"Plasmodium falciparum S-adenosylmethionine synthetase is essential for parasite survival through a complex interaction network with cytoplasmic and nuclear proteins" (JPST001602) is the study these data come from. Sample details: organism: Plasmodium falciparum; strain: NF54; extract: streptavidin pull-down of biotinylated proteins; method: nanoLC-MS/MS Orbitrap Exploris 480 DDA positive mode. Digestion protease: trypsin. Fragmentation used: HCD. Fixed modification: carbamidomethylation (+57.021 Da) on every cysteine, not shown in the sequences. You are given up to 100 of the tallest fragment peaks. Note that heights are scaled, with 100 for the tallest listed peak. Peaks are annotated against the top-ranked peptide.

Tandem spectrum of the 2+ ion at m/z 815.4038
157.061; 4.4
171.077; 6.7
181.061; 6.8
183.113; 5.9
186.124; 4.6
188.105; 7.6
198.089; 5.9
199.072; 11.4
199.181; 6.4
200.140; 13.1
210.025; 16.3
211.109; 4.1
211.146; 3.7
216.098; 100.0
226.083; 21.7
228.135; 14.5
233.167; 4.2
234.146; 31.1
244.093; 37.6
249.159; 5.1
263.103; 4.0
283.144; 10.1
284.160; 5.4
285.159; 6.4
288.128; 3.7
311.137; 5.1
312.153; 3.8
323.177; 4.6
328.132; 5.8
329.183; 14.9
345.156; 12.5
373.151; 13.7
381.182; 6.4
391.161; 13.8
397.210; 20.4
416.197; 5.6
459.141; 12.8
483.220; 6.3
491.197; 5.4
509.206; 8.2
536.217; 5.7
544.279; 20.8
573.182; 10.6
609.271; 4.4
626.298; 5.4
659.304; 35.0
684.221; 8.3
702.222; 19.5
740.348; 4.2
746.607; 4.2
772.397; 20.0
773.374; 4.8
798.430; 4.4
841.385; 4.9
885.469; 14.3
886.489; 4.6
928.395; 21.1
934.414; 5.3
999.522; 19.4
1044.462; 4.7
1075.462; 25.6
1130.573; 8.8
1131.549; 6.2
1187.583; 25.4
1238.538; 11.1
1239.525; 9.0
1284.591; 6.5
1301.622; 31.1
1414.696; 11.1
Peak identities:
* 234.146 = y2 +SK
* 397.210 = y3 +Y
* 544.279 = y4 +F
* 659.304 = y5 +D
* 772.397 = y6 +I
* 885.469 = y7 +L
* 999.522 = y8 +N
* 1130.573 = y9 +M
* 1187.583 = y10 +G
* 1301.622 = y11 +N
* 1414.696 = y12 +L
* 216.098 = b2 +TN
* 329.183 = b3 +L
* 1284.591 = y11-NH3
* 198.089 = b2-H2O
* 199.072 = b2-NH3
* 312.153 = b3-NH3
* 483.220 = b5-NH3
* 841.385 = b8-NH3
* 188.105 = a2
* 200.140 = internal NL-CO
* 228.135 = internal NL
* 263.103 = internal DF
* 283.144 = internal FY-CO
* 285.159 = internal LNG
* 311.137 = internal FY
* 416.197 = internal LNGM
Interpretation: TNLNGMNLIDFYSK
Match confidence: near certain, 99%
PTMs: none
Formula: C72H112N18O23S
Calculated mass: 1628.7868 Da
Mass error: +3.8 ppm
Matched intensity: 55%
Cleavages seen: 11 of 13
Neutral mass: 1628.793 Da